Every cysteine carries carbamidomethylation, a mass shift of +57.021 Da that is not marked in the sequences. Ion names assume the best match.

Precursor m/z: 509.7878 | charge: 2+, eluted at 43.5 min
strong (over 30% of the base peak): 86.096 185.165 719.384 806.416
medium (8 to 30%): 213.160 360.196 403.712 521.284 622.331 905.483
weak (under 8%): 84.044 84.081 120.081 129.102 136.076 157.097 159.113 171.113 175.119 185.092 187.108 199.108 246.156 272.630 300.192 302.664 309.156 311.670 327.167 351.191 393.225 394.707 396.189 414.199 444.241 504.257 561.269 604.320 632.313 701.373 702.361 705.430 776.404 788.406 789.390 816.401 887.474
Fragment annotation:
- 175.119: y1 +R
- 246.156: y2 +A
- 393.225: y3 +F
- 521.284: y4 +Q
- 622.331: y5 +T
- 311.670: y5²⁺
- 719.384: y6 +P
- 360.196: y6²⁺
- 806.416: y7 +S
- 403.712: y7²⁺
- 905.483: y8 +V
- 213.160: b2 +IV
- 300.192: b3 +S
- 504.257: y4-NH3
- 604.320: y5-H2O
- 302.664: y5-H2O²⁺
- 701.373: y6-H2O
- 702.361: y6-NH3
- 351.191: y6-H2O²⁺
- 788.406: y7-H2O
- 789.390: y7-NH3
- 394.707: y7-H2O²⁺
- 887.474: y8-H2O
- 444.241: y8-H2O²⁺
- 185.165: a2
- 157.097: int SP-CO
- 159.113: int VS-CO
- 171.113: int PT-CO
- 185.092: int SP
- 187.108: int VS
- 199.108: int PT
- 309.156: int PTQ-H2O
- 327.167: int PTQ
- 414.199: int SPTQ
- 84.044: immonium Q-NH3
- 86.096: immonium L/I
- 120.081: immonium F
Possible peptides:
- IVSPTQFAR	99%
Chemical formula: C46H75N13O13
Theoretical neutral mass: 1017.5607 Da
Source protein: Aldehyde dehydrogenase (KIW84_071226, A0A9D4ZSW1)
Observed mass: 1017.561 Da
Residues the ladder does not order: none

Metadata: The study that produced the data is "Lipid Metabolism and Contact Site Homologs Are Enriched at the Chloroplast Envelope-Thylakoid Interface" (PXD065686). Biological source: Lathyrus oleraceus. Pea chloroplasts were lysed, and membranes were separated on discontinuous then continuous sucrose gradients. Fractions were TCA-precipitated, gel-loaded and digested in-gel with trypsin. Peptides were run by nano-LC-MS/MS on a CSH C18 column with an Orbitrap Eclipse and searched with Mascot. Sample conditions: material: chloroplast membrane fraction; extract: sucrose gradient membrane fraction, in-gel tryptic digest. The protease here was trypsin. The experiment used Orbitrap Eclipse as its mass spectrometer.